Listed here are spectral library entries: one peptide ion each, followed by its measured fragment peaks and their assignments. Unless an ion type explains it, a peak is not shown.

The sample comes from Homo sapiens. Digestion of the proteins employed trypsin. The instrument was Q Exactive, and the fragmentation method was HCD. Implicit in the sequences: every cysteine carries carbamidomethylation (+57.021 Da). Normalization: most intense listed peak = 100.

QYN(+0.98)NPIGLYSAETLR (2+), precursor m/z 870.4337
101.071	8	a1
136.075	13	Y immonium
175.119	11	y1
230.077	7	internal N(+0.98)N
264.134	17	a2
275.102	8	b2-NH3
292.128	6	b2
389.144	10	b3-H2O
389.250	7	y3
390.127	6	b3-NH3
503.187	13	b4-H2O
504.170	19	b4-NH3
521.198	6	b4
589.329	7	y5
601.223	10	b5-NH3
610.337	5	y11++
676.360	21	y6
839.423	48	y7
861.426	28	precursor-H2O++
952.507	21	y8
1009.528	100	y9
1122.613	18	y10
1219.665	79	y11
1333.712	17	y12
1448.734	23	y13
Probability correct: 98%